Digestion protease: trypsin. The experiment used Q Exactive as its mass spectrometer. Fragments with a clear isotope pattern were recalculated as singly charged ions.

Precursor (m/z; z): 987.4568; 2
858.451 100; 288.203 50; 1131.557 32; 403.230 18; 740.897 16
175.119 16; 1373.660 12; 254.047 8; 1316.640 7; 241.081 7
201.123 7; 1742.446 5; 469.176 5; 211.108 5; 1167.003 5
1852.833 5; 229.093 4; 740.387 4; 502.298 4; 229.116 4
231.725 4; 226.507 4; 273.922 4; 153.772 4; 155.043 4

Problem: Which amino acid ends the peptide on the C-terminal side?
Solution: Arginine (R).

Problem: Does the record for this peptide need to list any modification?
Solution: Yes, the peptide is modified: carbamidomethylation on C9 and carbamidomethylation on C12.

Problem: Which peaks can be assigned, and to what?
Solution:
175.119 y1 +R
288.203 y2 +I
403.230 y3 +D
502.298 y4 +V
858.451 y7 +PC(+57.02)V
1131.557 y9 +C(+57.02)L
1316.640 y11 +GQ
1373.660 y12 +G
229.116 b2 +EV
211.108 b2-H2O
201.123 a2
229.093 int NGG

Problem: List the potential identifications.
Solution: {"EVEENGGQC(+57.02)LPC(+57.02)VVDIR": 0.99}

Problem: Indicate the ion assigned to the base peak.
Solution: The m/z 858.451 peak is y7, meaning the last 7 residues (PCVVDIR), charge 1+.